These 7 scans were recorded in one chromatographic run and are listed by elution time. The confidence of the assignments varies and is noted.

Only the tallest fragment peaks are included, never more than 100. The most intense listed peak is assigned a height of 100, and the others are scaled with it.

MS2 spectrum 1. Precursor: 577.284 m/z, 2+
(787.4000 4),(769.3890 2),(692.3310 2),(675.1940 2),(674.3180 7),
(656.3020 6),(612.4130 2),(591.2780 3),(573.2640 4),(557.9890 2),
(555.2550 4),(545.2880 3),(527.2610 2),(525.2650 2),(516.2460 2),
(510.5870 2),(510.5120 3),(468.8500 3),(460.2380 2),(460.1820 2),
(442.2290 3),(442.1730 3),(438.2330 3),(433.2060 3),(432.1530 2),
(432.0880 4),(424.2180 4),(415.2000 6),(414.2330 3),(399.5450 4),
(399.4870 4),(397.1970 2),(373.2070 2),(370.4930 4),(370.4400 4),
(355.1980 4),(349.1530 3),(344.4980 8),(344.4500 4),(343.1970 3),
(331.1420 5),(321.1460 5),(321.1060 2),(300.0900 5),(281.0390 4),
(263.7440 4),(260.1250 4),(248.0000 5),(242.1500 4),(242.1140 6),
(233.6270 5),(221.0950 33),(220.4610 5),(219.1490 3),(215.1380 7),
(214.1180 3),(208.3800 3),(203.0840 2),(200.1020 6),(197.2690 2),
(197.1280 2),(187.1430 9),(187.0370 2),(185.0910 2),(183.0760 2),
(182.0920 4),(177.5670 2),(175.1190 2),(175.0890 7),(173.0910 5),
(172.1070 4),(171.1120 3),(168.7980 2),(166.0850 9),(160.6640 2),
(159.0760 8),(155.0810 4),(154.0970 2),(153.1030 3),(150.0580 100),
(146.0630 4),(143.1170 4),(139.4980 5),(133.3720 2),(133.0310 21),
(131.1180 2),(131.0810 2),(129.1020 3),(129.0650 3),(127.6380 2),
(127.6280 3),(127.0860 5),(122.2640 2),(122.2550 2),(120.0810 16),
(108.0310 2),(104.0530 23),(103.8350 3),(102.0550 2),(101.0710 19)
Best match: TGTLSMTIQAM
P(correct): 0.99
Modified residues: none
Assigned peaks: y1 at 150.0580, y2 at 221.0950, M immonium at 104.0530, Q immonium at 101.0710, b2 at 159.0760, b7-H2O at 674.3180, b3-H2O at 242.1140, y3-H2O at 331.1420, b6-H2O at 573.2640, b8-H2O at 787.4000, b4-H2O at 355.1980, b3 at 260.1250, y3 at 349.1530, TIQA internal at 414.2330, b6 at 591.2780, b5-H2O at 442.2290, TIQ internal at 343.1970, b7 at 692.3310, a2 at 131.0810, b4 at 373.2070, b5 at 460.2380, y2-H2O at 203.0840

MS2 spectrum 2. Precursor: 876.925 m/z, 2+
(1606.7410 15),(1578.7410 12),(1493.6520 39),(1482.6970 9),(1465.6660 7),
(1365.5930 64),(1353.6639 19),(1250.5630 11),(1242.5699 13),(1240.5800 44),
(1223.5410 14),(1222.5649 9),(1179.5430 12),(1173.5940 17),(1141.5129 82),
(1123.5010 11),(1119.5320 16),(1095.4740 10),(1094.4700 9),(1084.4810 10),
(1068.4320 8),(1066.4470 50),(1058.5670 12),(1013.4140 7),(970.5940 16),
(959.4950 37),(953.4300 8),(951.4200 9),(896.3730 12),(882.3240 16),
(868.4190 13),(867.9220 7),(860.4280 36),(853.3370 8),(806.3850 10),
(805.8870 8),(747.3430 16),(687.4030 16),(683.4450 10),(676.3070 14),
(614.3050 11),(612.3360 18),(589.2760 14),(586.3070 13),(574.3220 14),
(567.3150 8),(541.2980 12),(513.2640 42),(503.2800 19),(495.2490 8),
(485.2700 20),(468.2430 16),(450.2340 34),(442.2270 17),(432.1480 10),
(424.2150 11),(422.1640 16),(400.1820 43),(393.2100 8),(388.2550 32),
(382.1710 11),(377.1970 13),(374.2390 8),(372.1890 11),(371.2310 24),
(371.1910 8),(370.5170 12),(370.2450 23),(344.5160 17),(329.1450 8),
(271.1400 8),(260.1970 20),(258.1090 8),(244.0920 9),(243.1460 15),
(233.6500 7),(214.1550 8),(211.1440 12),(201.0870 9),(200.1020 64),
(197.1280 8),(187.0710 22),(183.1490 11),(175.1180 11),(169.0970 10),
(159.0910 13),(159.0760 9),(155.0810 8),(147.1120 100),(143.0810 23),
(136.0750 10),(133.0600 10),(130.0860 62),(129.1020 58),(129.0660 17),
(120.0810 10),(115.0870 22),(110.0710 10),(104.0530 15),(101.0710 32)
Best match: AAGAELVGMEDLADQIK plus a sodium ion in place of a proton (+21.982 Da), site not determined
P(correct): 0.90
Assigned peaks: y1 at 147.1120, y10 at 1141.5129, b3 at 200.1020, b14 at 1365.5930, y1-NH3 at 130.0860, y1-H2O at 129.1020, b11 at 1066.4470, y11 at 1240.5800, b5 at 400.1820, b6 at 513.2640, b15 at 1493.6520, y3 at 388.2550, Q immonium at 101.0710, y3-NH3 at 371.2310, b2 at 143.0810, y3-H2O at 370.2450, AD internal at 187.0710, a2 at 115.0870, y4-H2O at 485.2700, y2 at 260.1970, y4 at 503.2800, y12 at 1353.6639, b7 at 612.3360, AG internal at 129.0660, y6 at 687.4030, b16 at 1606.7410, a4 at 243.1460, M immonium at 104.0530, y11-NH3 at 1223.5410, y5 at 574.3220, precursor-NH3^2+ at 868.4190, b12 at 1179.5430, a16 at 1578.7410, b5-H2O at 382.1710, y10-H2O at 1123.5010, b13 at 1250.5630, a5 at 372.1890, y9 at 1084.4810, y15^2+ 13C at 806.3850, b10 at 951.4200, AD-CO internal at 159.0760, DQ internal at 244.0920, y11-H2O at 1222.5649, y13 at 1482.6970, AE internal at 201.0870, b4 at 271.1400, b6-H2O at 495.2490, GAEL internal at 371.1910, y15^2+ at 805.8870, AGAE internal at 329.1450, GAE internal at 258.1090, precursor-H2O^2+ at 867.9220, y13-NH3 at 1465.6660

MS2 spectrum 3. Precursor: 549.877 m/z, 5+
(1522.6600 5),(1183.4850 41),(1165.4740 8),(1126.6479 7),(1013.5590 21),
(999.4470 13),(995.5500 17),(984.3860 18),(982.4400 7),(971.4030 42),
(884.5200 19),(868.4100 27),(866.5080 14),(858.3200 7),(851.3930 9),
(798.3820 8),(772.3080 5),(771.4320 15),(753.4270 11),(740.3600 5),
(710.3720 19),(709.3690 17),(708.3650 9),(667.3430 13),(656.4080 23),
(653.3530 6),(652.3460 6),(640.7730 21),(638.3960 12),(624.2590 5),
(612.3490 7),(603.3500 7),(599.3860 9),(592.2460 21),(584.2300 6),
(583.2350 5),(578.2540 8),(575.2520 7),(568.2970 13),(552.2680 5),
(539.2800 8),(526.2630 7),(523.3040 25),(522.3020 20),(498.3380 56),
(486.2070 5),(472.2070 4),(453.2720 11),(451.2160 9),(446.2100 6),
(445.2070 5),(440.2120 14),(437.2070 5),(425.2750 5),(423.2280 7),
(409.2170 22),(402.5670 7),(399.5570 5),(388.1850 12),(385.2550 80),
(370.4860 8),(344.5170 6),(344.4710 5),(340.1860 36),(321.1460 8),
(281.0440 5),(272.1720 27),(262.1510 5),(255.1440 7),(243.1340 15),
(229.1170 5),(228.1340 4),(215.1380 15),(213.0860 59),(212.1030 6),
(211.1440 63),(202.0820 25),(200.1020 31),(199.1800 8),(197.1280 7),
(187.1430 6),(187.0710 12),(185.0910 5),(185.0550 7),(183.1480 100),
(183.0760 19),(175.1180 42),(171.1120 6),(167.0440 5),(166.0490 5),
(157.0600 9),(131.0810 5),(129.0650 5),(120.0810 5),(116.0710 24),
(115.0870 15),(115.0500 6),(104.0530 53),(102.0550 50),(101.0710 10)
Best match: AQC(+119.00)LAHDLPDPLEPLEIDGTLLPR
P(correct): 0.85
Alternative assignments: something unlisted - 0.15
Modified residues: cysteinylation on C3
Assigned peaks: y3 at 385.2550, y4 at 498.3380, E immonium at 102.0550, b8 at 971.4030, y1 at 175.1180, b10 at 1183.4850, PLE internal at 340.1860, b2 at 200.1020, y2 at 272.1720, y6 at 656.4080, b10^2+ at 592.2460, y9 at 1013.5590, b11^2+ at 640.7730, y8 at 884.5200, b2-NH3 at 183.0760, y9-H2O at 995.5500, y7 at 771.4320, y8-H2O at 866.5080, PLEID internal at 568.2970, y6-H2O at 638.3960, y7-H2O at 753.4270, LEPL internal at 453.2720, Q immonium at 101.0710, y5 at 599.3860, b10-H2O at 1165.4740, b7 at 858.3200, y11^2+ at 612.3490, y11-H2O^2+ at 603.3500, y2-NH3 at 255.1440, y10 at 1126.6479, PDPLE internal at 552.2680, TLLP internal at 425.2750, b10-H2O^2+ at 583.2350, b13 at 1522.6600, b8^2+ at 486.2070

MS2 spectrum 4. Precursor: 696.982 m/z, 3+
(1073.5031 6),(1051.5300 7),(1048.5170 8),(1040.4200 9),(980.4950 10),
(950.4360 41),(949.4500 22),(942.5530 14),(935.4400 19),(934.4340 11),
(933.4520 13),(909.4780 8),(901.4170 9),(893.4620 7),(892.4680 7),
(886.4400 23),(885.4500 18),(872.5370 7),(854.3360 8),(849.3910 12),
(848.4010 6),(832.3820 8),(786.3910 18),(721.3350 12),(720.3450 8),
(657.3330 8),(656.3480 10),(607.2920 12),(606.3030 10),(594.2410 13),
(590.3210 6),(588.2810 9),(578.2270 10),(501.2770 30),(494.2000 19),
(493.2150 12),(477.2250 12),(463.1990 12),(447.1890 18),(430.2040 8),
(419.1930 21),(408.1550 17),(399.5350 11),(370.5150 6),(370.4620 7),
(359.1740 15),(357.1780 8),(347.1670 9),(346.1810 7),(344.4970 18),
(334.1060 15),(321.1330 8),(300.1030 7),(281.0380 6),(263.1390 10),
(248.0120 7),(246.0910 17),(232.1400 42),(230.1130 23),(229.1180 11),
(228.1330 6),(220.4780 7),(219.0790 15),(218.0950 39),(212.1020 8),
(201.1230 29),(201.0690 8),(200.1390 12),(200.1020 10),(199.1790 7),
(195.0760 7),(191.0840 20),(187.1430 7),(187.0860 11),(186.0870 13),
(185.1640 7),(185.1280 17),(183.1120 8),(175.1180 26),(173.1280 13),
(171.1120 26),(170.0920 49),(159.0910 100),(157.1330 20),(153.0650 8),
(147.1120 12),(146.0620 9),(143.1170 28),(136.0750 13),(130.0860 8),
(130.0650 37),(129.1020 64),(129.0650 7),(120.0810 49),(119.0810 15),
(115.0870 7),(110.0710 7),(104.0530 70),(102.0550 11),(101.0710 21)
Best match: MSDIMFEWVTQNIM(+15.99)N(+0.98)GR
P(correct): 0.45
Alternative assignments: MSDIMFEWVTQNIM(+15.99)NGR at M+1 - 0.40; something unlisted - 0.15
Assigned peaks (top candidate): W immonium at 159.0910, M immonium at 104.0530, F immonium at 120.0810, y2 at 232.1400, y8 at 950.4360, y1 at 175.1180, y8-CH4SO at 886.4400, Q immonium at 101.0710, a4 at 419.1930, a2 at 191.0840, y4 at 494.2000, b4 at 447.1890, MFE internal at 408.1550, b3 at 334.1060, b2 at 219.0790, MFEW internal at 594.2410, y7 at 849.3910, y5 at 607.2920, y6 at 721.3350, FEW internal at 463.1990, E immonium at 102.0550, b5 at 578.2270, y3 at 347.1670, b8 at 1040.4200, y6-CH4SO at 657.3330, b2-H2O at 201.0690, y4-CH4SO at 430.2040, b7 at 854.3360

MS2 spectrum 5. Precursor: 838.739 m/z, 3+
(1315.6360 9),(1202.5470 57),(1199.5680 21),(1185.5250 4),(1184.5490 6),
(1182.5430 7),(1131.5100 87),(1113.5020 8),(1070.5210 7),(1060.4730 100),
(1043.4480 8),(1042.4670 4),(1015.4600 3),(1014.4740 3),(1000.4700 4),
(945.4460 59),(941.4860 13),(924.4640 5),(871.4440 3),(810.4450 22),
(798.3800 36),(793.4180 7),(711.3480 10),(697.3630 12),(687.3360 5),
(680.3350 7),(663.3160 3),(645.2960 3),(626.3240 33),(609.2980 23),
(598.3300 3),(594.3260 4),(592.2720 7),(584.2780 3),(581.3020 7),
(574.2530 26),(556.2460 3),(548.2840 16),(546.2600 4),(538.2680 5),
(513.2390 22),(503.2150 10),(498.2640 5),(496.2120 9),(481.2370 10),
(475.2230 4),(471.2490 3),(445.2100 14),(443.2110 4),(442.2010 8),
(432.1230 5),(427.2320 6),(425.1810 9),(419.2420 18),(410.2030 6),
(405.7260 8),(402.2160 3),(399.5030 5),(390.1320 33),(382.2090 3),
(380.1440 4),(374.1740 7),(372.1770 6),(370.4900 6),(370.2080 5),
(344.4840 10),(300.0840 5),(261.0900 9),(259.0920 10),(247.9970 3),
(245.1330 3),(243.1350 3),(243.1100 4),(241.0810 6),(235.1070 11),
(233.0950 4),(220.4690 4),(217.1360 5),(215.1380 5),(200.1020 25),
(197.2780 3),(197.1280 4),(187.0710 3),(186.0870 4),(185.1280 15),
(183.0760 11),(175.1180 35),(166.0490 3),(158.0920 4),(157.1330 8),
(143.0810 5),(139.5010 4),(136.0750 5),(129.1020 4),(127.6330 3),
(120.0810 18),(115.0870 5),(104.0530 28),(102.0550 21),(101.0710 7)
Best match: AQQNAIALMEEIAAN(+0.98)FSYEMIR
P(correct): 0.99
Modified residues: deamidation on N15
Assigned peaks: y8 at 1060.4730, y9 at 1131.5100, y7 at 945.4460, y10 at 1202.5470, y6 at 798.3800, y1 at 175.1180, MEE internal at 390.1320, b6 at 626.3240, M immonium at 104.0530, b2 at 200.1020, b6-NH3 at 609.2980, b8 at 810.4450, b5 at 513.2390, E immonium at 102.0550, b11 at 1199.5680, y3 at 419.2420, F immonium at 120.0810, y4 at 548.2840, AI internal at 185.1280, ALME internal at 445.2100, b9 at 941.4860, b7 at 697.3630, FS internal at 235.1070, b2-NH3 at 183.0760, LMEE internal at 503.2150, y5 at 711.3480, EE internal at 259.0920, b5-NH3 at 496.2120, y11 at 1315.6360, b4-NH3 at 425.1810, ME internal at 261.0900, y8-NH3 at 1043.4480, b4 at 442.2010, y9-H2O at 1113.5020, AI-CO internal at 157.1330, b8-NH3 at 793.4180, b10 at 1070.5210, b7-NH3 at 680.3350, LME internal at 374.1740, Q immonium at 101.0710, b11-NH3 at 1182.5430, QNAI internal at 427.2320, EE-H2O internal at 241.0810, EEI internal at 372.1770, Y immonium at 136.0750, EI-CO internal at 215.1380, b9-NH3 at 924.4640, AA-CO internal at 115.0870, NAIA internal at 370.2080, LM-CO internal at 217.1360, AA internal at 143.0810, y8-H2O at 1042.4670, y10-NH3 at 1185.5250, EEIA internal at 443.2110, NA internal at 186.0870, QN internal at 243.1100, SYE internal at 380.1440, y1-NH3 at 158.0920, ME-CO internal at 233.0950, AN(+0.98) internal at 187.0710, a6 at 598.3300, LM internal at 245.1330, y3-NH3 at 402.2160, EI internal at 243.1350

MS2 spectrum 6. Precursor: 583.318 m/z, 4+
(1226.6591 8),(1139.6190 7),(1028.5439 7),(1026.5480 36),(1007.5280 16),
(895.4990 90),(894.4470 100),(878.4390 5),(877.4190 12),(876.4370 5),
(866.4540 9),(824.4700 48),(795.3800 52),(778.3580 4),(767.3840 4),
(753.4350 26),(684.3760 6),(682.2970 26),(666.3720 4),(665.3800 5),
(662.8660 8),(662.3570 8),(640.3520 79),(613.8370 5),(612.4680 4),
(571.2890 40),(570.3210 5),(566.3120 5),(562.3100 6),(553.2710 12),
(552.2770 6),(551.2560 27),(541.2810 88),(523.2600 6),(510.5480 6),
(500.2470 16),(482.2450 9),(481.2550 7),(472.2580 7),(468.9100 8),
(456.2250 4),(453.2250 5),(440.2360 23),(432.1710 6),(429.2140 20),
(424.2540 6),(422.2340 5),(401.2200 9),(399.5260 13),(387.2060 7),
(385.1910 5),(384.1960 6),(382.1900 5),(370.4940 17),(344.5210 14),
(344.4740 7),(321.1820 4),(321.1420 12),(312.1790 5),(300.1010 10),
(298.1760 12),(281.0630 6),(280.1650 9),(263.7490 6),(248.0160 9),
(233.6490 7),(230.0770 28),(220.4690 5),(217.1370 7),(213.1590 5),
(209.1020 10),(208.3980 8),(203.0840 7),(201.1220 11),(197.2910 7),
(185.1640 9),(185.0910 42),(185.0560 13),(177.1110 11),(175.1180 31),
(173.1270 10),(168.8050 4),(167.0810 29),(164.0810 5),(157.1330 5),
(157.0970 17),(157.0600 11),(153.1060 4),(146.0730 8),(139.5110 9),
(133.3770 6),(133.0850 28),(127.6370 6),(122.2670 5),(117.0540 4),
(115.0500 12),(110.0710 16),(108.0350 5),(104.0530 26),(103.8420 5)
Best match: NN(+0.98)IAHMLVLPSLMAAIVTQHR
P(correct): 0.75
Alternative assignments: N(+0.98)NIAHMLVLPSLMAAIVTQHR - 0.25
Assigned peaks (top candidate): b8 at 894.4470, y8 at 895.4990, y4 at 541.2810, y5 at 640.3520, b7 at 795.3800, y7 at 824.4700, PS internal at 185.0910, PSLMAA internal at 571.2890, y9 at 1026.5480, y1 at 175.1180, PS-H2O internal at 167.0810, b2 at 230.0770, b5 at 551.2560, b6 at 682.2970, M immonium at 104.0530, y6 at 753.4350, y3 at 440.2360, PSLM internal at 429.2140, PS-CO internal at 157.0970, H immonium at 110.0710, b9 at 1007.5280, LPS internal at 298.1760, b8-NH3 at 877.4190, SL internal at 201.1220, SL-CO internal at 173.1270, AH internal at 209.1020, a8 at 866.4540, LV-CO internal at 185.1640, LPS-H2O internal at 280.1650, y12^2+ at 662.3570, y11 at 1226.6591, MA internal at 203.0840, HMLV internal at 481.2550, y10 at 1139.6190, LMAA internal at 387.2060, a5 at 523.2600, LV internal at 213.1590, y10^2+ at 570.3210, b8-H2O at 876.4370, IAHM internal at 453.2250, y2 at 312.1790, y11^2+ at 613.8370, HML internal at 382.1900, a7 at 767.3840, b7-NH3 at 778.3580

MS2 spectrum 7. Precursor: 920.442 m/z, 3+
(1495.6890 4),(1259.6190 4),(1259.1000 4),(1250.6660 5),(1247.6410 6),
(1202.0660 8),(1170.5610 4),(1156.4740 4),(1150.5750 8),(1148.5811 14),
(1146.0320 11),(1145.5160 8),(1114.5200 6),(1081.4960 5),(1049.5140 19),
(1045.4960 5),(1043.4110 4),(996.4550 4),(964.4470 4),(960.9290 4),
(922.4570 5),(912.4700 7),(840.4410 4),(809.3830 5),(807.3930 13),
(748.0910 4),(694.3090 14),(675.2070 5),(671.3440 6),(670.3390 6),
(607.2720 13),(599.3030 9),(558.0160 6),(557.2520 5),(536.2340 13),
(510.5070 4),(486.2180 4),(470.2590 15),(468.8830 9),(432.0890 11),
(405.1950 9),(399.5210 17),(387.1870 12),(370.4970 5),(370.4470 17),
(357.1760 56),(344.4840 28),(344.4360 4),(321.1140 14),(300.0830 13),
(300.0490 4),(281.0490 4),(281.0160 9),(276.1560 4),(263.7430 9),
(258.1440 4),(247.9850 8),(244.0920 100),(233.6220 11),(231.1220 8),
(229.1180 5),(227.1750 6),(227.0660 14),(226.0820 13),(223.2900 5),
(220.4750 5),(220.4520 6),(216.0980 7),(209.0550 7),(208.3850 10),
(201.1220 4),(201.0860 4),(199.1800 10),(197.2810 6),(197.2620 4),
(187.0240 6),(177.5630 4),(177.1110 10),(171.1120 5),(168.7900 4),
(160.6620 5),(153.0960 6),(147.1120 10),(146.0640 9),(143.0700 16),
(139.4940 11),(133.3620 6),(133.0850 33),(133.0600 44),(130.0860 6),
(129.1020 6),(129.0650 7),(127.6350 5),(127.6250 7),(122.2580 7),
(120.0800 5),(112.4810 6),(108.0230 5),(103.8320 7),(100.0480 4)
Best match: DQIIEAVAAM(+15.99)SVMDVVELISAMEEK and a sodium ion in place of a proton (+21.982 Da), position not fixed by the fragments
P(correct): 0.45
Alternative assignments: DQIIEAVAAMSVM(+15.99)DVVELISAMEEK + a sodium ion in place of a proton (+21.982 Da) (site open) - 0.45
Assigned peaks (top candidate): b2 at 244.0920, b3 at 357.1760, y9 at 1049.5140, b4 at 470.2590, b2-NH3 at 227.0660, y6 at 694.3090, y10 at 1148.5811, y4 at 536.2340, b2-H2O at 226.0820, y5 at 607.2720, y7 at 807.3930, y3-H2O at 387.1870, y1 at 147.1120, y3 at 405.1950, b5 at 599.3030, y22^2+ at 1202.0660, y21^2+ at 1145.5160, a2 at 216.0980, y1-H2O at 129.1020, y11 at 1247.6410, y1-NH3 at 130.0860, b6 at 670.3390, y19^2+ at 1045.4960, y2 at 276.1560, y2-H2O at 258.1440, b8 at 840.4410

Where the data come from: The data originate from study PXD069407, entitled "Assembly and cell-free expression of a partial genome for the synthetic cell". A multicistronic plasmid carrying several genes relevant to a synthetic cell, forming a partial minimal genome, was expressed in the recombinant PURE cell-free system. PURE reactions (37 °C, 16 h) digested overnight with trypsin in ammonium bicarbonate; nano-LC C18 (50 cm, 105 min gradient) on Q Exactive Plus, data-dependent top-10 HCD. Sample conditions: material: cell-free expression reaction (PURE system); time: 16 h at 37 °C; extract: tryptic digest. Digestion was done with trypsin.